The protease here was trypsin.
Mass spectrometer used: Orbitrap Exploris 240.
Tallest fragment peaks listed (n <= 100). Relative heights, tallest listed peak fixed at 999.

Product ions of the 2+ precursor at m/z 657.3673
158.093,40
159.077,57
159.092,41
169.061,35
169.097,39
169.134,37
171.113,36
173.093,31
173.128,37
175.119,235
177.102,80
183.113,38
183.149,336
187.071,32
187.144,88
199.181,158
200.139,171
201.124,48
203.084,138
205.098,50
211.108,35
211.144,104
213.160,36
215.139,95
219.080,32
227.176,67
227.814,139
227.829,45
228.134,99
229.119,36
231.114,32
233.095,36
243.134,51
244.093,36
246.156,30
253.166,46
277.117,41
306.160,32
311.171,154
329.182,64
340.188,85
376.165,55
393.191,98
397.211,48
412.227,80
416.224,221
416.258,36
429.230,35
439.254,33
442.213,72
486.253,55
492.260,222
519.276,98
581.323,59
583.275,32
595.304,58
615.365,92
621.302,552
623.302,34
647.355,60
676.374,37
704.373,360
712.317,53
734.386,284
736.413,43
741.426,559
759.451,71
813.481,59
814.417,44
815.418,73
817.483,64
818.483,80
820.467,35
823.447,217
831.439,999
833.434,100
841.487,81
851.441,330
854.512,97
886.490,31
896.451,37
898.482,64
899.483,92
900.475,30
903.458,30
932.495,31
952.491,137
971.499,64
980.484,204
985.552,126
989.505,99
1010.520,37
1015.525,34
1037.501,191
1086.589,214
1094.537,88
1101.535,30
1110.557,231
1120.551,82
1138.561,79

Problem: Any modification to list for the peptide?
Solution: No modifications to list.

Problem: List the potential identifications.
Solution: NLTMIPVEAVAR, probability 99%

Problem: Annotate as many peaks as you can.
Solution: 175.119 [y1+ +R] | 246.156 [y2+ +A] | 416.258 [y4+ +AV] | 741.426 [y7+ +PVE] | 854.512 [y8+ +I] | 985.552 [y9+ +M] | 1086.589 [y10+ +T] | 228.134 [b2+ +NL] | 329.182 [b3+ +T] | 158.093 [y1-NH3+] | 211.108 [b2-NH3+] | 311.171 [b3-H2O+] | 442.213 [b4-H2O+] | 200.139 [a2+] | 397.211 [internal-PVEA] | 439.254 [internal-IPVE]